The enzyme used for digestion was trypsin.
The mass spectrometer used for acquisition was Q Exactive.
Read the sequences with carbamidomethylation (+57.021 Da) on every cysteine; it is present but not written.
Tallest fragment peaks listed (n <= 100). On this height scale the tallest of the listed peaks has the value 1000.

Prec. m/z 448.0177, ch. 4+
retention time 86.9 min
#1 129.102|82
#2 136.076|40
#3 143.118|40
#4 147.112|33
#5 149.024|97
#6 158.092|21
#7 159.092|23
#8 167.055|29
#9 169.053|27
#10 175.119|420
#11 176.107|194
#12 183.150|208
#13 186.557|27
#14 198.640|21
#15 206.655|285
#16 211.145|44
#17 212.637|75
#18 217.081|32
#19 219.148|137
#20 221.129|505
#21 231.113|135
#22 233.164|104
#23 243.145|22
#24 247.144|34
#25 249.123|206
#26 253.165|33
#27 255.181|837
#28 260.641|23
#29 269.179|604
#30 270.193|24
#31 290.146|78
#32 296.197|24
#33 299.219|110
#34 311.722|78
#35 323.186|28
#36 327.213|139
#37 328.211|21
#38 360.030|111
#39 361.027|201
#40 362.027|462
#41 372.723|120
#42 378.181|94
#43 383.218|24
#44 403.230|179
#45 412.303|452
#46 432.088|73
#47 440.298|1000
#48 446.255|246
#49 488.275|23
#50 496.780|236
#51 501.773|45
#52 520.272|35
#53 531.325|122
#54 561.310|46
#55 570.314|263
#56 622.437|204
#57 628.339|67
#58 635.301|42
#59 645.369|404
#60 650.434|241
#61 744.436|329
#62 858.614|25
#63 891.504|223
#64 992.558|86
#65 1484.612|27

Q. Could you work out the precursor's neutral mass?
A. Neutral mass = 4 × (m/z − 1.00728) = 1788.042 Da.

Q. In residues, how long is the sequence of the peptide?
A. Residue count: 15.

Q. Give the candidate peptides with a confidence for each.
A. LRGIPIFTFVNKLDR (prob. 0.99)

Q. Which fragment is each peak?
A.
  175.119 y1
  290.146 y2
  403.230 y3
  531.325 y4
  645.369 y5
  323.186 y5^2
  744.436 y6
  372.723 y6^2
  891.504 y7
  446.255 y7^2
  992.558 y8
  496.780 y8^2
  570.314 y9^2
  270.193 b2
  327.213 b3
  440.298 b4
  269.179 b5^2
  650.434 b6
  158.092 y1-NH3
  628.339 y5-NH3
  561.310 y9-H2O^2
  253.165 b2-NH3
  299.219 a3
  412.303 a4
  622.437 a6
  183.150 IP-CO internal
  211.145 IP internal
  219.148 FV-CO internal
  221.129 FT-CO internal
  231.113 FT-H2O internal
  243.145 NK internal
  247.144 FV internal
  249.123 FT internal